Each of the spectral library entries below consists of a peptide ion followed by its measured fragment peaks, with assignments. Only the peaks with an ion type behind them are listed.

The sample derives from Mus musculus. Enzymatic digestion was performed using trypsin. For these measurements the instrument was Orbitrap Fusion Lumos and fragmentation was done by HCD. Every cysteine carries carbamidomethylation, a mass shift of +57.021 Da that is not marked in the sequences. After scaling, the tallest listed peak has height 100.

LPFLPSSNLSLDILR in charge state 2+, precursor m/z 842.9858
120.080	12	imm F
175.119	3	y1
183.149	6	a2
185.092	1	internal PS
201.124	2	internal LS
211.144	17	b2
217.134	6	internal PF-CO
245.129	21	internal PF
288.203	2	y2
340.202	4	b3-H2O
358.213	55	b3
401.288	7	y3
443.303	15	a4
471.298	16	b4
607.843	10	y11++
664.384	4	y12++
716.430	6	y6
786.449	6	y14++
829.521	3	y7
943.548	3	y8
1030.597	2	y9
1117.624	7	y10
1196.673	2	y11-H2O
1197.678	3	y11-H2O isotope
1214.675	100	y11
1327.757	5	y12
1474.825	7	y13
Reliability: secure

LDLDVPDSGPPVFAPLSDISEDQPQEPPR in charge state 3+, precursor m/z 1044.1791
120.081	4	imm F
175.118	13	y1
183.149	7	internal PL-CO
201.122	4	a2
211.143	6	internal PL
226.119	5	internal QP
229.118	11	b2
298.178	5	internal PLS
328.185	9	internal LDV
344.143	15	internal DLD
351.214	4	y3-H2O
355.161	12	internal PQE
369.224	100	y3
413.203	14	internal PLSD
439.220	6	b4-H2O
443.213	20	internal DLDV
457.230	16	b4
498.269	7	y4
512.286	6	internal PPVFA
528.304	5	a5
556.298	23	b5
626.323	6	y5
723.378	54	y6
797.379	9	y14-NH3++
851.438	14	y7
854.406	9	y15++
966.458	9	y8
1095.497	13	y9
1110.057	5	y20++
1182.541	24	y10
Reliability: secure